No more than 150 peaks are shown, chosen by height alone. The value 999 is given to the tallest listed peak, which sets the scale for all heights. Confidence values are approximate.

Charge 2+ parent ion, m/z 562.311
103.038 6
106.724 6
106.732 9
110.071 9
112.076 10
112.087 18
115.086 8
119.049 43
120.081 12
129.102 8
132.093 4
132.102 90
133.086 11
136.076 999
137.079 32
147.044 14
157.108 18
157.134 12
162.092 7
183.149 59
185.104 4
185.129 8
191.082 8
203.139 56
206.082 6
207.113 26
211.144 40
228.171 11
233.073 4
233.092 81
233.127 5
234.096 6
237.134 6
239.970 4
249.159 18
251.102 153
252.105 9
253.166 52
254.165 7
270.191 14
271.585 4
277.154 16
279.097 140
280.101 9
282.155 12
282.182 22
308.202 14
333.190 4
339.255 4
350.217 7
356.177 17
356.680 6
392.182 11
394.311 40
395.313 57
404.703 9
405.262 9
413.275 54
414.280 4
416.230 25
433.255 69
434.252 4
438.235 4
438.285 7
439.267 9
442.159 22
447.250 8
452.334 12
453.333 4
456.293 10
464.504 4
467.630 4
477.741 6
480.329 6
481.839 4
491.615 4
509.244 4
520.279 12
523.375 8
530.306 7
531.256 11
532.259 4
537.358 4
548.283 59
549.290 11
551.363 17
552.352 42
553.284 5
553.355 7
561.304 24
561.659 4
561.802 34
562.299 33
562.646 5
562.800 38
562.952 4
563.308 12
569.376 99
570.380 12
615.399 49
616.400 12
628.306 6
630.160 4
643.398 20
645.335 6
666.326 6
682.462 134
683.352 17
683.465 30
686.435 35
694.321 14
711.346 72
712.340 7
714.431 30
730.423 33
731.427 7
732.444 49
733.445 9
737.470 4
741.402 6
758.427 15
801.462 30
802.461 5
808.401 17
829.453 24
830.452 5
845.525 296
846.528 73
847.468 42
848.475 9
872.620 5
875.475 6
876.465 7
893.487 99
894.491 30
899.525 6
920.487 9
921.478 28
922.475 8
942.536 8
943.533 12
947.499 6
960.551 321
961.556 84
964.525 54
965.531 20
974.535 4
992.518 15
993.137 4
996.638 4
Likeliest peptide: YDYLRPIAL 99%
Elemental formula: C54H82N12O14; Monoisotopic mass: 1122.6073 Da; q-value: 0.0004; Protein: Serine/threonine-protein phosphatase 4 regulatory subunit 1 (PPP4R1, Q8TF05); Protein positions: 779-787; Observed mass: 1122.607 Da; Order taken from the database: none
Interpreted peaks: imm(R-NH3) (112.087); y1 (132.102); imm(Y) (136.076); imm(Y) 13C (137.079); internal PI-CO (183.149); y2-H2O (185.129); y2 (203.139); internal PI (211.144); internal YL-CO (249.159); a2 (251.102); a2 13C (252.105); internal LR (270.191); internal YL (277.154); b2 (279.097); b2 13C (280.101); internal PIA (282.182); b5++ (356.177); b5++ 13C (356.680); internal DYL (392.182); b6++ (404.703); y4 (413.275); y4 13C (414.280); internal YLR (433.255); internal RPIA (438.285); b3 (442.159); internal LRPI (480.329); internal YLRP (530.306); internal DYLR (548.283); internal DYLR 13C (549.290); y5-NH3 (552.352); y5-NH3 13C (553.355); y5 (569.376); y5 13C (570.380); y6 (682.462); a5 (683.352); y6 13C (683.465); b5-NH3 (694.321); b5 (711.346); b6 (808.401); y7 (845.525); y7 13C (846.528); a7 (893.487); a7 13C (894.491); b7 (921.478); b7 13C (922.475); y8-H2O (942.536); y8-NH3 (943.533); y8 (960.551); y8 13C (961.556); a8 (964.525); a8 13C (965.531); b8 (992.518)

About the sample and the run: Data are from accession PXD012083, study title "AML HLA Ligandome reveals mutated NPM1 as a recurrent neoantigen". This sample is of Homo sapiens origin. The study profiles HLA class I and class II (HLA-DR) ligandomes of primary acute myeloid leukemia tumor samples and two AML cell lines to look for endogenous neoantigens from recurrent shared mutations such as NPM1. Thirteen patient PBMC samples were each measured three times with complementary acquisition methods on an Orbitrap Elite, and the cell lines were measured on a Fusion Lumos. Conditions of this sample: material: peripheral blood mononuclear cells; clinical group: acute myeloid leukemia; extract: HLA-bound peptides (immunoprecipitation). Digestion: none; peptides measured without protease treatment. MS/MS fragmentation: HCD.